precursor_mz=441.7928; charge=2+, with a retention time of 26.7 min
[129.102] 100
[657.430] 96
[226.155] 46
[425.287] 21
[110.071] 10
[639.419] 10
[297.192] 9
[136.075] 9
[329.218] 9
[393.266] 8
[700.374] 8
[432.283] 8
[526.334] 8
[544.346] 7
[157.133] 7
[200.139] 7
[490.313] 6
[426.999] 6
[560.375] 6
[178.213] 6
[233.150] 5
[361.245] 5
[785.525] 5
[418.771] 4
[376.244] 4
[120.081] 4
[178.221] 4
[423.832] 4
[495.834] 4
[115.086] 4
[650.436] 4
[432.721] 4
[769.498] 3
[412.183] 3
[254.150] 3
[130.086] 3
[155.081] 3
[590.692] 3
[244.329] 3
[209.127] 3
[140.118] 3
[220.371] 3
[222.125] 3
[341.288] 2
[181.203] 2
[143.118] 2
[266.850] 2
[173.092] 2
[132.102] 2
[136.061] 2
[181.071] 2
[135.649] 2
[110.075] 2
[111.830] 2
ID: PKPKAKTL
Confidence: very strong, 99%
Next best: none
Mods: none
Calculated mass: 881.5698 Da
Precursor error: +1.4 ppm
Explained intensity: 52%
Cleavages seen: 7 of 7
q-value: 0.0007
Protein's organism: Homo sapiens
What each peak is:
y1 132.10
int. KA 200.14
b2-NH3 209.13
b2 226.16
y2 233.15
int. PKA 297.19
y6²⁺ 329.22
y3 361.25
b7²⁺ 376.24
y7²⁺ 393.27
int. KPKA 425.29
y4 432.28
int. PKAKT 526.33
y5 560.38
y6-H2O 639.42
b6 650.44
y6 657.43
y7 785.53

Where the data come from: The sample was sourced from Homo sapiens. Sample details: extract: HLA-I bound peptides (immunoprecipitation). No protease digestion was performed before the peptides were measured. Fragmentation by HCD; spectra measured on Orbitrap Fusion Lumos.